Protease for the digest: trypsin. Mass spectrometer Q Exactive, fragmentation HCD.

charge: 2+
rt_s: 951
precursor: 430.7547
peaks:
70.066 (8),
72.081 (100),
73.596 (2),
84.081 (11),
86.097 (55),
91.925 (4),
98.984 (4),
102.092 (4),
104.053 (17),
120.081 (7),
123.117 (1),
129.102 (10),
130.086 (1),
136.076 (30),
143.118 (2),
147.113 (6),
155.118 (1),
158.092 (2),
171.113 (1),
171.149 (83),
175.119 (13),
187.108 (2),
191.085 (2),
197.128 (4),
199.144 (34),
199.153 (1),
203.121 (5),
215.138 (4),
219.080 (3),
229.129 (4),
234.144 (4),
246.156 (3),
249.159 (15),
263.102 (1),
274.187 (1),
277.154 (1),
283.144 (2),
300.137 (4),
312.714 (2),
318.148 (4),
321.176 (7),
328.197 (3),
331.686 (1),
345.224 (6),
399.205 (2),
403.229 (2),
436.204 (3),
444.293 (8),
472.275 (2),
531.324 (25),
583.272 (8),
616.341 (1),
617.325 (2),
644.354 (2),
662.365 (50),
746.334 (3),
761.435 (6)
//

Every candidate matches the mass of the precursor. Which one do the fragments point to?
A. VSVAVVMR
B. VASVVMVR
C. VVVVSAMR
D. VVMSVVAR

VVMSVVAR, labeled D. Count the b and y ions that match: 3 for A, 4 for B, 5 for C and 9 for D.

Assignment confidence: 99%
Assignments: 72.08 (imm(V)), 104.05 (imm(M)), 143.12 (int(VA-CO)), 158.09 (y1-NH3), 171.11 (int(VA)), 171.15 (a2), 175.12 (y1), 187.11 (int(SV)), 191.09 (int(MS-CO)), 199.14 (b2), 219.08 (int(MS)), 229.13 (y2-NH3), 246.16 (y2), 300.14 (int(VMS-H2O)), 318.15 (int(VMS)), 328.20 (y3-NH3), 331.69 (y6++), 345.22 (y3), 399.21 (b4-H2O), 444.29 (y4), 531.32 (y5), 644.35 (y6-H2O), 662.37 (y6), 761.44 (y7)